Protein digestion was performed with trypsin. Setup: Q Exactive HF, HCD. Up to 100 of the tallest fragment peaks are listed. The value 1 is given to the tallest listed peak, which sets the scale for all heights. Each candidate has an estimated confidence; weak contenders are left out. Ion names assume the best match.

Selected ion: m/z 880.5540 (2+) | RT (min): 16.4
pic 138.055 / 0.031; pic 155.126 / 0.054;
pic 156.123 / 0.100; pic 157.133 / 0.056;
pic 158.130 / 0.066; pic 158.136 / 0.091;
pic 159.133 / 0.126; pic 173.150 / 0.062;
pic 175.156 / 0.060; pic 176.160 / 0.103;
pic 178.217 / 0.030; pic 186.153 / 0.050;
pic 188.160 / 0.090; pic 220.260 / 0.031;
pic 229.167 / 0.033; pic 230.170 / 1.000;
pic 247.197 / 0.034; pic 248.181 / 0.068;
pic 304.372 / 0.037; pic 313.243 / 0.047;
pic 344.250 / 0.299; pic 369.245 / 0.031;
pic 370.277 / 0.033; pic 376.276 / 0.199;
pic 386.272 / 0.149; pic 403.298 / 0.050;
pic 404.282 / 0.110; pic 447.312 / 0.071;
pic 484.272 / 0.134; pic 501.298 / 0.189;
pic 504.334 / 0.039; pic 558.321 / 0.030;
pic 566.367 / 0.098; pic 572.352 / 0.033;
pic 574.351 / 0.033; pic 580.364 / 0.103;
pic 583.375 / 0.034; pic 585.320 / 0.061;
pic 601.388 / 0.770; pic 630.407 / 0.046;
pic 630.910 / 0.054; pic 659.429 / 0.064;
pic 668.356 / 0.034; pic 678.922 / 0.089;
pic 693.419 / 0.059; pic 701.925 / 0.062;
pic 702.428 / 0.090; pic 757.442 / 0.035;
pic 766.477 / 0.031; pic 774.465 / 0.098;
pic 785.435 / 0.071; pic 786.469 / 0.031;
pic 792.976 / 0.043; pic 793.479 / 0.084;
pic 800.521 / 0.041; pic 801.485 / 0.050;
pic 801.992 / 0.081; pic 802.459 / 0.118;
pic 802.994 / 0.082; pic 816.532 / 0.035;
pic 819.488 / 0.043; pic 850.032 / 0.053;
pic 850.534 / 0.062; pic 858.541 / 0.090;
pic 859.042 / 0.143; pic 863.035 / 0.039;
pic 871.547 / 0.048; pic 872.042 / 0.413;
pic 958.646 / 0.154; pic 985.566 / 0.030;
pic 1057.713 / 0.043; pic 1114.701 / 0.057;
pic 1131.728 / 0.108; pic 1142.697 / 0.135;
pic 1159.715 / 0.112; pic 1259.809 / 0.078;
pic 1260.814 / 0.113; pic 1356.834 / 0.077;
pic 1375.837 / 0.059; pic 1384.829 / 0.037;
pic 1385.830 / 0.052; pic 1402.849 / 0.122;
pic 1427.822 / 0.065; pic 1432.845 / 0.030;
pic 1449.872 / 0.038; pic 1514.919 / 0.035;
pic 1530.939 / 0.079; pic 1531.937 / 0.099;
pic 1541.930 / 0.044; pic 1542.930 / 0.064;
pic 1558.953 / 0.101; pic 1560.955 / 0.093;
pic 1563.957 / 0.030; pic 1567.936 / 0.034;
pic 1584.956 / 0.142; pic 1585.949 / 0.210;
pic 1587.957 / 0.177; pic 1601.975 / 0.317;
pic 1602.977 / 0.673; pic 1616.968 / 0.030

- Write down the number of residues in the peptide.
  Residue count: 10.

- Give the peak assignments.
  cleaved tag 230.17 | y1 376.28 | b1 386.27 | y2 447.31 | b2-NH3 484.27 | b2 501.30 | y3 504.33 | a3 574.35 | b6++ 580.36 | y4-H2O 583.38 | b3-NH3 585.32 | y4 601.39 | y8++ 630.41 | y8++ iso1 630.91 | int TTVK[+229.1629] 659.43 | y9-H2O++ 678.92 | a5 774.47 | b5-NH3 785.44 | b5 802.46 | precursor-H2O++ 871.55 | precursor-NH3++ 872.04 | y5 958.65 | y6 1057.71 | a6 1131.73 | b6-NH3 1142.70 | b6 1159.72 | y8 1259.81 | y8 iso1 1260.81 | y9-H2O 1356.83 | b9 1384.83 | b9 iso1 1385.83

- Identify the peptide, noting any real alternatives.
  #1 [+229.1629]-RDTTVK[+229.1629]PGAK[+229.1629], firm, 99%

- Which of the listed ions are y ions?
  y1, y2, y3, y4, y5, y6 and y8.

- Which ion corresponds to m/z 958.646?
  What appears at m/z 958.646 is y5, namely the last 5 residues (KPGAK), charge 1+.

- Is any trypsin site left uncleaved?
  The missed-cleavage count is 1, with no cut after R1.

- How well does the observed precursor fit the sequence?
  Theoretical m/z 880.5535; mass error +0.6 ppm.